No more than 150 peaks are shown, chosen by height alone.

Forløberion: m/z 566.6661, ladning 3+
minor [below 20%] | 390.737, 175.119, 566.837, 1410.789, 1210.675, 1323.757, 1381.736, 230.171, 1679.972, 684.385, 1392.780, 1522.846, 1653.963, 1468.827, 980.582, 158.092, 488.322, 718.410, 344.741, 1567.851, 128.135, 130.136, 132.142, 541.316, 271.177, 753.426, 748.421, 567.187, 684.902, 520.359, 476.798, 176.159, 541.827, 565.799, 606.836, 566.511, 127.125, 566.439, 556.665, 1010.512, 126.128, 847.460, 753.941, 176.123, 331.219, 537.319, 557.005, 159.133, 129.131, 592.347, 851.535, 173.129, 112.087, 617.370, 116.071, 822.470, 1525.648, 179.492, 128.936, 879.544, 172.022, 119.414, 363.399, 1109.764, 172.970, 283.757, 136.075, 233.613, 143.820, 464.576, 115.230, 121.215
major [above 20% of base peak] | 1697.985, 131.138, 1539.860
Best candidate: (tmt)-TK(tmt)YETELSLR
Est. probability: 90%
Modifications: a TMT 6/10/11-plex tag on the N-terminus and a TMT 6/10/11-plex tag on K2 | Elemental formula: C70[13C]8H130N16[15N]2O23 | Precursor error: -0.0 ppm | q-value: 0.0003
Matched peaks:
- 112.087: R-NH3 immonium
- 126.128: tag reporter
- 127.125: tag reporter
- 128.135: tag reporter
- 129.131: tag reporter
- 130.136: tag reporter
- 131.138: tag reporter
- 132.142: tag reporter 13C
- 136.075: Y immonium
- 158.092: y1-NH3
- 175.119: y1
- 176.123: y1 13C
- 230.171: intact tag
- 271.177: y2-NH3
- 331.219: b1
- 344.741: b2++
- 488.322: y4
- 541.316: b5++
- 684.385: y9++
- 718.410: y6
- 847.460: y7
- 851.535: b3
- 980.582: b4
- 1010.512: y8
- 1210.675: b6
- 1323.757: b7
- 1392.780: b8-H2O
- 1410.789: b8
- 1697.985: p

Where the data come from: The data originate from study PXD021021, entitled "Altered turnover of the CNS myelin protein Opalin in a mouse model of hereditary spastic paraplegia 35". The biological material was derived from Mus musculus. The study asks how loss of fatty acid 2-hydroxylase (FA2H), the cause of spastic paraplegia 35, changes the protein make-up of central nervous system myelin. Brain myelin from wild-type and FA2H knockout mice aged 6, 13 and 17 months was compared by TMT-labelled quantitative proteomics. The sample: material: brain myelin; mixed conditions: wild type and FA2H knockout at 6, 13 and 17 months. For digestion, trypsin was used. The measurements were made on LTQ Orbitrap Velos. Fragments with a clear isotope pattern were recalculated as singly charged ions.